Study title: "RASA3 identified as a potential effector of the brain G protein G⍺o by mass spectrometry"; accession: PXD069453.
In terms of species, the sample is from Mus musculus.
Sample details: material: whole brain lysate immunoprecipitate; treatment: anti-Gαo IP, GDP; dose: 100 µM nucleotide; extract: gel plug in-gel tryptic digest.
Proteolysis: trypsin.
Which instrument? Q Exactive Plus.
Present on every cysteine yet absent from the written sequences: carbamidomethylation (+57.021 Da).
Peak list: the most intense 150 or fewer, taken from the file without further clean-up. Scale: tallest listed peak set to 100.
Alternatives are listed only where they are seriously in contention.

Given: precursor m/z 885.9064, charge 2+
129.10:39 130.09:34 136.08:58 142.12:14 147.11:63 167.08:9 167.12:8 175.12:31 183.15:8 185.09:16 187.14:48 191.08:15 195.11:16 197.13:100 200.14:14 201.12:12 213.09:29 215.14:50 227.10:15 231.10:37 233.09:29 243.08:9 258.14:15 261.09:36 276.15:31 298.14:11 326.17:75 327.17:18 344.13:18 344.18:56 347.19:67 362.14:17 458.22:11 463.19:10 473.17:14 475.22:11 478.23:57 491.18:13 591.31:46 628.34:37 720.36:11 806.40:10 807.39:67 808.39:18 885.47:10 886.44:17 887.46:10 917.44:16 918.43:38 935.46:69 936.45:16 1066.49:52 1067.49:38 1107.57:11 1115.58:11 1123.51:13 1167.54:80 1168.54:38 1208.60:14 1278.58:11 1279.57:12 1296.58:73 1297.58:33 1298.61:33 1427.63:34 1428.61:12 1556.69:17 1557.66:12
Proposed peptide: LTEMETMQSQ[+0.9840]LMAEK (0.98)
PTMs: deamidation on Q10; Elemental formula: C72H123N17O28S3; Calculated monoisotopic mass: 1769.7886 Da; Share of listed intensity explained: 77%; Bonds covered: 13 of 14; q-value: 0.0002; Source protein: Myosin-9 (Myh9, Q8VDD5); Taxon: Mus musculus; Neutral mass: 1769.798 Da
Identified fragments:
129.10: y1-H2O
130.09: y1-NH3
147.11: y1
187.14: a2
197.13: b2-H2O
213.09: TE-H2O internal
215.14: b2
231.10: TE internal
233.09: TM internal
243.08: EM-H2O internal
258.14: y2-H2O
261.09: EM internal
276.15: y2
326.17: b3-H2O
327.17: b3-H2O M+1
344.13: TEM-H2O internal
344.18: b3
347.19: y3
362.14: TEM internal
458.22: QSQ[+0.9840]L internal
475.22: b4
478.23: y4
491.18: TEME internal
591.31: y5
720.36: y6
807.39: y7
808.39: y7 M+1
917.44: y8-H2O
918.43: y8-NH3
935.46: y8
936.45: y8 M+1
1066.49: y9
1067.49: y9 M+1
1167.54: y10
1168.54: y10 M+1
1278.58: y11-H2O
1279.57: y11-NH3
1296.58: y11
1297.58: y11 M+1
1427.63: y12